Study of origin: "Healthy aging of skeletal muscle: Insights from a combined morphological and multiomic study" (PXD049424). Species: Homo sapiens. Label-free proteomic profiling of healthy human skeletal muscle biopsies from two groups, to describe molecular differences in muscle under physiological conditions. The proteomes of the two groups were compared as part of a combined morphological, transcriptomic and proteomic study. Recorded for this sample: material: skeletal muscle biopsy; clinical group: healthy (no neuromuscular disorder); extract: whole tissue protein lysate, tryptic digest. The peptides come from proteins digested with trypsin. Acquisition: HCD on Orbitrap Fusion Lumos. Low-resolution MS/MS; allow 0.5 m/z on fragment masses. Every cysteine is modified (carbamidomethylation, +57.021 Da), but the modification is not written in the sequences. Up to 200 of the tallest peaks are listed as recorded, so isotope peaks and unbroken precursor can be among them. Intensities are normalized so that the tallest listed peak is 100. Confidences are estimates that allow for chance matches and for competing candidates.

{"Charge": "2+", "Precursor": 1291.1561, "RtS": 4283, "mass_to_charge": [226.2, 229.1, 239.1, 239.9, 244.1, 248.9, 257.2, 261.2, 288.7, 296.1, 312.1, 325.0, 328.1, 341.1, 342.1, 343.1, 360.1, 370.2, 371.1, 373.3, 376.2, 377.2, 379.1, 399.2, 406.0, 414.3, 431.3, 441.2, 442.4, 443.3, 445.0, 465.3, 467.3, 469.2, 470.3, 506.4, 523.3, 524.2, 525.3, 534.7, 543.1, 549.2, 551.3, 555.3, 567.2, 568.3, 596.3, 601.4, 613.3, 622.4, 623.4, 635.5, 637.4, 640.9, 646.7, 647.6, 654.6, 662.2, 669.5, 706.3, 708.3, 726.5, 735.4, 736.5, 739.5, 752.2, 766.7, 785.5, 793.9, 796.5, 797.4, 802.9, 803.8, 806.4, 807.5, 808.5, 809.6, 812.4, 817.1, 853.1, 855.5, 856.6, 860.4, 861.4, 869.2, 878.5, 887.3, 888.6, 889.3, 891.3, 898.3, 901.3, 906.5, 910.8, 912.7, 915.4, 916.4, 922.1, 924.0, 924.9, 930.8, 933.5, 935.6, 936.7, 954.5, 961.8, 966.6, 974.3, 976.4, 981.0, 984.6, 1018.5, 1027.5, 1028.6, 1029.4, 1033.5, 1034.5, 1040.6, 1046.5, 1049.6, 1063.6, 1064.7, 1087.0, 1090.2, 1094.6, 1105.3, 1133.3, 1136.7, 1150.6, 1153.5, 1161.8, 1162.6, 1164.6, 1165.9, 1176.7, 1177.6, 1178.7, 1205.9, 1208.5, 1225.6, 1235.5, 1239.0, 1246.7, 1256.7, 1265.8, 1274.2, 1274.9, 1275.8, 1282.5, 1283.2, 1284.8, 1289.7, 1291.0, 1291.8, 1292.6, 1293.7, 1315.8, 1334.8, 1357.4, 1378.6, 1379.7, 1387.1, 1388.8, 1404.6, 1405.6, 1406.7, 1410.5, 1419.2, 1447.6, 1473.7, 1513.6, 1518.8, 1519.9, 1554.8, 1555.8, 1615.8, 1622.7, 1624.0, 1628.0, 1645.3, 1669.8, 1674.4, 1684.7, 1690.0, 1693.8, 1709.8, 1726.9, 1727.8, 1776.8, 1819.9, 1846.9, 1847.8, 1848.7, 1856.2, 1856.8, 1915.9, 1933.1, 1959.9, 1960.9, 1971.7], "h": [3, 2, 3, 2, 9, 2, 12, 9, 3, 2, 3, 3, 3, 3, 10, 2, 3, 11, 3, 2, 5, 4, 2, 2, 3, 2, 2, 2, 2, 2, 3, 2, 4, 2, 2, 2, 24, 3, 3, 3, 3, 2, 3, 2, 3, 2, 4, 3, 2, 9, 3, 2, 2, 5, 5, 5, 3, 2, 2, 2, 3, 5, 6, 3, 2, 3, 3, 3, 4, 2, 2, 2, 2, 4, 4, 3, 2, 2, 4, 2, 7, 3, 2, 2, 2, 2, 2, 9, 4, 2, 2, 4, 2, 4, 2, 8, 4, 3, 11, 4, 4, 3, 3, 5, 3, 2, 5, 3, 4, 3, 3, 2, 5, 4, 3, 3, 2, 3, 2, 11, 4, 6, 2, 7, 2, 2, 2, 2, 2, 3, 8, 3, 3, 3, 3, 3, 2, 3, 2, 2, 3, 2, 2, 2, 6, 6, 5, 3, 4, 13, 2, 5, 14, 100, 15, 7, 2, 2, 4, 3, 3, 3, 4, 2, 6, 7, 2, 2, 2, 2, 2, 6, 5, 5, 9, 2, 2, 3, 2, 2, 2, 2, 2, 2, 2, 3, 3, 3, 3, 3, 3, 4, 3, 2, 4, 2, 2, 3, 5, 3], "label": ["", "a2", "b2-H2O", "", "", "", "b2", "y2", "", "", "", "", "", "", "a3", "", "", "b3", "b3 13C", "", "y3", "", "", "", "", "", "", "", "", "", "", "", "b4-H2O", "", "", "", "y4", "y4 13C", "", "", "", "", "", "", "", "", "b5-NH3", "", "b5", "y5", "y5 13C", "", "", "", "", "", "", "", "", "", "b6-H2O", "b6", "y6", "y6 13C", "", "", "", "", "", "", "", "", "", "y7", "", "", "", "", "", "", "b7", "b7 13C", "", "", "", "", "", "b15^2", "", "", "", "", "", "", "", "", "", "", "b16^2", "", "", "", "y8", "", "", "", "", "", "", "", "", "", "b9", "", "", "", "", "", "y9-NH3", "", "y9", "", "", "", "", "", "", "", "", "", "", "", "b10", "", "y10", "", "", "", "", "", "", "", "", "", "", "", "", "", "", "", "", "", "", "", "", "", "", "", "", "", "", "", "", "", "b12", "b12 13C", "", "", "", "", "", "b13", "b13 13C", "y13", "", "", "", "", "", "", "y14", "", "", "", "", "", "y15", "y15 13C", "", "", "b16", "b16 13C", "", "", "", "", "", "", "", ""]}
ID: (fo)-NNIDKLEGDHQLIQEALVFDNK (75%)
Observed mass: 2580.298 Da